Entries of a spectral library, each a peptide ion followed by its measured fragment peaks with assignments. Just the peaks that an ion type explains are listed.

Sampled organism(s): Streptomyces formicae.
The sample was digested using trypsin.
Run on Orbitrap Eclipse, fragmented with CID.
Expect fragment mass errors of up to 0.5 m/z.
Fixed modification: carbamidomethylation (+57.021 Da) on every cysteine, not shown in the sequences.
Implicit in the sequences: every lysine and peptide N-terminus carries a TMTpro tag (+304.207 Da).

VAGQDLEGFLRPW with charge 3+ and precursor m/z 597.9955
302.10;33 "y2"
444.58;10 "b6++ or y7-NH3++"
458.20;12 "y3"
459.20;1 "y3 iso1"
509.27;9 "y8++ or b7++"
537.80;10 "b8++"
571.30;5 "y4"
611.46;5 "b9++"
667.83;11 "b10++"
745.86;100 "b11++"
775.48;13 "y6 or b5"
904.50;5 "y7"
ID confidence: near certain, 99%